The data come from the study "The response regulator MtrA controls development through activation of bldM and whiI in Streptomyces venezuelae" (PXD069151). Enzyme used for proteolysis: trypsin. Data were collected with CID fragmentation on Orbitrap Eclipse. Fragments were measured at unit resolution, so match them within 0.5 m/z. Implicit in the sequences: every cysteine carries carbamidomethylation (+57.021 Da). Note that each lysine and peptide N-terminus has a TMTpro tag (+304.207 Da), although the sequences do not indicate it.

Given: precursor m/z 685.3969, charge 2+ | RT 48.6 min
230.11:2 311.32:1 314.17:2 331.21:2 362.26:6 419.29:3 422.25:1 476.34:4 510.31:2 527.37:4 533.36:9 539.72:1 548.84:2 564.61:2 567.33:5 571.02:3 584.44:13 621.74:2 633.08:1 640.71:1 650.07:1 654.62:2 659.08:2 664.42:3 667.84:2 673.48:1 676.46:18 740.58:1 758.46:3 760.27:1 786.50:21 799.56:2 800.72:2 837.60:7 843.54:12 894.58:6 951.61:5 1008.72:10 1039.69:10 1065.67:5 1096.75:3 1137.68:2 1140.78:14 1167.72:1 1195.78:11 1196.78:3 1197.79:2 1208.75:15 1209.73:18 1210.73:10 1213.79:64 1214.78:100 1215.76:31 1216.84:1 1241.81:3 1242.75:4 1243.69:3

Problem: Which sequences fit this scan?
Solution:
1. GGGGPGVGPVGVR - 99%

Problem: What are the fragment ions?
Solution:
786.50,b7
676.46,p-H2O(2+)
584.44,y6
843.54,b8
1195.78,b12
1039.69,b10
1008.72,y12
533.36,b4
837.60,y9
894.58,y10
362.26,b1
567.33,y6-NH3
951.61,y11
527.37,y5
476.34,b3
758.46,a7
1196.78,b12 iso1
419.29,b2
1096.75,b11
314.17,y3-NH3

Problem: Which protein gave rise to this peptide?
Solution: Glycine dehydrogenase (decarboxylating) (gcvP, A0A5P2B629), residues 717 to 729.

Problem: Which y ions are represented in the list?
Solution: y5, y6, y9, y10, y11 and y12.

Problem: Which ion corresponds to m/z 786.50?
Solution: It is b7 at m/z 786.50: the first 7 residues (GGGGPGV), charge 1+.

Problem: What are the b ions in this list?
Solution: b1, b2, b3, b4, b7, b8, b10, b11 and b12.